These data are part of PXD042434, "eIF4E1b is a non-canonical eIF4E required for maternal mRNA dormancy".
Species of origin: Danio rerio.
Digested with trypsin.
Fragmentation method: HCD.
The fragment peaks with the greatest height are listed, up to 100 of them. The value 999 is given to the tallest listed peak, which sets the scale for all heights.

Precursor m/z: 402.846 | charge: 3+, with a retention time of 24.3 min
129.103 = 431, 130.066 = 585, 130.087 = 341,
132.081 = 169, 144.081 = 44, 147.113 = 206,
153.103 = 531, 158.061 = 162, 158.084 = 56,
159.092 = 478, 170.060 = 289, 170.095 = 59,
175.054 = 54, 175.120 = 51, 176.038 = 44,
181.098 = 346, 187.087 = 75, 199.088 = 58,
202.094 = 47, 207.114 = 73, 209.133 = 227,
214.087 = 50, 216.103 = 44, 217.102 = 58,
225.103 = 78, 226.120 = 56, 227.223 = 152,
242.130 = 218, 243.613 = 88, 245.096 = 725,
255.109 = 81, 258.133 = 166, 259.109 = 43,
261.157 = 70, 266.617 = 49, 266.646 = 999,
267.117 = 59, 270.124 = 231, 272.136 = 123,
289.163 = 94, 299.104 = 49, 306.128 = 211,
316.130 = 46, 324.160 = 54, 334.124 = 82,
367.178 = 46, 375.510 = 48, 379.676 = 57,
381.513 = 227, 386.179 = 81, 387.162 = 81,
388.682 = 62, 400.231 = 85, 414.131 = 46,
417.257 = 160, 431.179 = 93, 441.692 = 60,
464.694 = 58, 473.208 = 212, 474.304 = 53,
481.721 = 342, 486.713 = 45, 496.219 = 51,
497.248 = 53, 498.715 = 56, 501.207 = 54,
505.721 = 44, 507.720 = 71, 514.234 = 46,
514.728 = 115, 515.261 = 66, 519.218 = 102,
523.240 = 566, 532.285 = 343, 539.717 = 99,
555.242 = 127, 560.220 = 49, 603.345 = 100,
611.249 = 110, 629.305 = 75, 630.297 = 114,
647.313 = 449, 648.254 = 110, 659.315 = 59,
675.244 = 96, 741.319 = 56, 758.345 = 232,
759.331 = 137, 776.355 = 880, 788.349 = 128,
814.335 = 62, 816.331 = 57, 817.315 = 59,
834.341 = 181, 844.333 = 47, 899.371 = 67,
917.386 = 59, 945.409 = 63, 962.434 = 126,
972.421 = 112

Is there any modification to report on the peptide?
Yes, this peptide carries oxidation on M2.

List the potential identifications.
PM(ox)WEDDRNK (confidence 0.98)

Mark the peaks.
{"y1-H2O": 129.103, "y1-NH3": 130.087, "y1": 147.113, "W immonium": 159.092, "b2-CH4SO": 181.098, "y3++": 209.133, "a2": 217.102, "b2": 245.096, "y4-NH3++": 258.133, "y2": 261.157, "y4++": 266.646, "internal DR": 272.136, "internal M(ox)W-CO": 306.128, "internal WE": 316.130, "y5++": 324.160, "internal M(ox)W": 334.124, "b3-CH4SO": 367.178, "y6-H2O++": 379.676, "parent-CH4SO+++": 381.513, "internal DRN": 386.179, "internal DDR": 387.162, "y6++": 388.682, "y3-NH3": 400.231, "y3": 417.257, "b3": 431.179, "y7-NH3++": 473.208, "y7++": 481.721, "b4-CH4SO": 496.219, "internal DDRN": 501.207, "y4-NH3": 515.261, "y8-CH4SO++": 523.240, "y4": 532.285, "y8++": 555.242, "b4": 560.220, "b5-CH4SO": 611.249, "y5-H2O": 629.305, "y5": 647.313, "b5": 675.244, "y6-H2O": 758.345, "y6-NH3": 759.331, "y6": 776.355, "y7-NH3": 945.409, "y7": 962.434}

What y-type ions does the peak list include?
y1, y2, y3, y4, y5, y6, y7 and y8.

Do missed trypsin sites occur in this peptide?
1, on the C-terminal side of R7.

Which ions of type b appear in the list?
b2, b3, b4 and b5.